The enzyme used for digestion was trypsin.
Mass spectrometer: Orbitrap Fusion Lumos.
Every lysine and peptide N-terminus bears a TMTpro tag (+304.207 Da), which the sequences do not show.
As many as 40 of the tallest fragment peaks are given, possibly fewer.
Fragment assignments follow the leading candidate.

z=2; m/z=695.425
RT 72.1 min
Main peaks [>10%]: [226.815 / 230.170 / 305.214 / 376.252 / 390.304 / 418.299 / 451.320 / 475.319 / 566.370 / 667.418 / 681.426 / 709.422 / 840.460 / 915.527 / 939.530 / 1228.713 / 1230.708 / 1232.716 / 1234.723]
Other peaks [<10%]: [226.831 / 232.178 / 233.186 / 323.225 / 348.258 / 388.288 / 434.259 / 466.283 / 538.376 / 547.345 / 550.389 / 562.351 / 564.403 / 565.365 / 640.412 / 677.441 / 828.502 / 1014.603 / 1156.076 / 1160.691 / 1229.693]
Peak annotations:
451.320: y1 +K
550.389: y2 +V
681.426: y3 +M
828.502: y4 +F
915.527: y5 +S
1014.603: y6 +V
376.252: b1 +A
475.319: b2 +V
562.351: b3 +S
709.422: b4 +F
840.460: b5 +M
939.530: b6 +V
348.258: a1
305.214: tag ion
Rank 1: AVSFMVK - 99%
Modified residues: only the fixed ones
Elemental formula: C52[13C]14H110N10[15N]4O15S
Monoisotopic mass: 1388.8347 Da
Share of listed intensity explained: 44%
Bond coverage: 6 of 6
Measured neutral mass: 1388.835 Da
Cleavage: one end was not made by the enzyme